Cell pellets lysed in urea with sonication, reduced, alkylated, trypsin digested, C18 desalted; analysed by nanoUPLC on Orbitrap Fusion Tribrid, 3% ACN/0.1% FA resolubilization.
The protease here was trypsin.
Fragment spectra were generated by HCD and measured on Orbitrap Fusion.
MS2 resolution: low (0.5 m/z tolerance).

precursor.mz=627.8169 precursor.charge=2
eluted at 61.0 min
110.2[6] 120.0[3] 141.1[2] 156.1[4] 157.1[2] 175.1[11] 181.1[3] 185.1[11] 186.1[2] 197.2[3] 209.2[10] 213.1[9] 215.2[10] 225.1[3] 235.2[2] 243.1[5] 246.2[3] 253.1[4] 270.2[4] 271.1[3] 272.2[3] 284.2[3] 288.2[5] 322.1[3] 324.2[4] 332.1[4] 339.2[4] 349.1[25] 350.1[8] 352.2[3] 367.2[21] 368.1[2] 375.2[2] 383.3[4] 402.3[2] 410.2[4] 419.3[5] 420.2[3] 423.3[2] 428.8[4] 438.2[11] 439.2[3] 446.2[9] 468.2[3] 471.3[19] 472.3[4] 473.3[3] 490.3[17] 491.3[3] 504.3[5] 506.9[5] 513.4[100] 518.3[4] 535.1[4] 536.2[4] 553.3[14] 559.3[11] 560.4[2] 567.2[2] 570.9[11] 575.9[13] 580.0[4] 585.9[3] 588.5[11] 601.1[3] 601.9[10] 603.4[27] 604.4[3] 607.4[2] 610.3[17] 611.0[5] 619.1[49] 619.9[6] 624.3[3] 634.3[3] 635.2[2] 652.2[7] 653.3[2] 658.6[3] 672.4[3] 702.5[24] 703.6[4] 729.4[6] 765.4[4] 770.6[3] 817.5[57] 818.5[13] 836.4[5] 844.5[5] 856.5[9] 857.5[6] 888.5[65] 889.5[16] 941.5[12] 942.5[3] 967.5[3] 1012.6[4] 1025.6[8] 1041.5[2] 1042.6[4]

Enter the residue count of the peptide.
A total of 11 residues.

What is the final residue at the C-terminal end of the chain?
Residue: arginine (R).

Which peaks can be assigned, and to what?
175.1 -> y1 +R | 288.2 -> y2 +I | 419.3 -> y3 +M | 490.3 -> y4 +A | 603.4 -> y5 +L | 702.5 -> y6 +V | 817.5 -> y7 +D | 888.5 -> y8 +A | 1025.6 -> y9 +H | 513.4 -> y9 2+ | 570.9 -> y10 2+ +D | 367.2 -> b3 +NDH | 438.2 -> b4 +A | 553.3 -> b5 +D | 652.2 -> b6 +V | 765.4 -> b7 +L | 836.4 -> b8 +A | 967.5 -> b9 +M | 270.2 -> y2-H2O | 402.3 -> y3-NH3 | 213.1 -> b2-NH3 | 349.1 -> b3-H2O | 536.2 -> b5-NH3 | 634.3 -> b6-H2O | 339.2 -> a3 | 410.2 -> a4 | 624.3 -> a6 | 619.1 -> parent-H2O 2+ | 368.1 -> b3 M+1 | 439.2 -> b4 M+1 | 491.3 -> y4 M+1 | 604.4 -> y5 M+1 | 653.3 -> b6 M+1 | 703.6 -> y6 M+1 | 818.5 -> y7 M+1 | 889.5 -> y8 M+1

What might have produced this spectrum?
NDHADVLAMIR (99%)

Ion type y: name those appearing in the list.
y1, y2, y3, y4, y5, y6, y7, y8, y9 and y10.